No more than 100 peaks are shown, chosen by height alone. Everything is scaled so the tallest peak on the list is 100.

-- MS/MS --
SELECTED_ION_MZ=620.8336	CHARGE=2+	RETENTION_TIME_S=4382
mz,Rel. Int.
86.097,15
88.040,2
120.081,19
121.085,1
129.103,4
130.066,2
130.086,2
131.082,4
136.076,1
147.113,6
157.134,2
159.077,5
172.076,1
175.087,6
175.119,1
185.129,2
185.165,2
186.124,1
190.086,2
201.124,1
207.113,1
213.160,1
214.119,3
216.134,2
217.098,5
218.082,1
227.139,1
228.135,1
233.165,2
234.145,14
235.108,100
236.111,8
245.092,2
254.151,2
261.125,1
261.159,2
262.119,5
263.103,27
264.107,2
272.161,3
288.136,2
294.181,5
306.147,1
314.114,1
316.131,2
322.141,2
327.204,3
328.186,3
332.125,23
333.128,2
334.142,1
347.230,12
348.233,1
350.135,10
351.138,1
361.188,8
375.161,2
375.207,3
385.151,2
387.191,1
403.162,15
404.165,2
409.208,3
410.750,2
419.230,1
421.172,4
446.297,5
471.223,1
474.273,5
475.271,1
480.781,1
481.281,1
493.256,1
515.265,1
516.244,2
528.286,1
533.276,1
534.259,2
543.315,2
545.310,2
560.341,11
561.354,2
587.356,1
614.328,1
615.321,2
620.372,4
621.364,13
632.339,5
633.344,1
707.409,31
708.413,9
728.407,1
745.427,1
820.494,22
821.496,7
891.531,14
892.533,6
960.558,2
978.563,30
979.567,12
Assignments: 147.113 = y(1) +K | 234.145 = y(2) +S | 347.230 = y(3) +L | 446.297 = y(4) +V | 560.341 = y(5) +N | 707.409 = y(6) +F | 820.494 = y(7) +L | 410.750 = y(7)(2+) | 891.531 = y(8) +A | 978.563 = y(9) +S | 263.103 = b(2) +DF | 350.135 = b(3) +S | 421.172 = b(4) +A | 534.259 = b(5) +L | 129.103 = y(1)-H2O | 130.086 = y(1)-NH3 | 216.134 = y(2)-H2O | 543.315 = y(5)-NH3 | 272.161 = y(5)-NH3(2+) | 960.558 = y(9)-H2O | 480.781 = y(9)-H2O(2+) | 245.092 = b(2)-H2O | 332.125 = b(3)-H2O | 403.162 = b(4)-H2O | 516.244 = b(5)-H2O | 88.040 = a(1) | 235.108 = a(2) | 322.141 = a(3) | 131.082 = int SA-CO | 157.134 = int AL-CO | 159.077 = int SA | 185.129 = int AL | 185.165 = int VL-CO | 186.124 = int NV-CO | 201.124 = int LS | 213.160 = int VL | 214.119 = int NV | 233.165 = int LF-CO | 261.159 = int LF | 262.119 = int FN | 288.136 = int FSA-H2O | 306.147 = int FSA | 327.204 = int NVL | 361.188 = int FNV | 375.207 = int LFN | 419.230 = int FSAL | 474.273 = int LFNV | 86.097 = immonium L/I | 120.081 = immonium F | 121.085 = immonium F M+1 | 236.111 = a(2) M+1 | 264.107 = b(2) M+1 | 333.128 = b(3)-H2O M+1 | 348.233 = y(3) M+1 | 351.138 = b(3) M+1 | 404.165 = b(4)-H2O M+1 | 475.271 = int LFNV M+1 | 481.281 = y(9)-H2O(2+) M+1 | 561.354 = y(5) M+1 | 708.413 = y(6) M+1 | 821.496 = y(7) M+1 | 892.533 = y(8) M+1 | 979.567 = y(9) M+1
Peptide call: DFSALFNVLSK (0.99)
Elemental formula: C58H89N13O17
Theoretical neutral mass: 1239.6499 Da
Cleavages seen: 9 of 10
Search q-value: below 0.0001
Observed mass: 1239.653 Da
Order taken from the database: D1-F2

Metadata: The sample is from Photorhabdus laumondii. Proteins were proteolysed with trypsin. The data come from Q Exactive.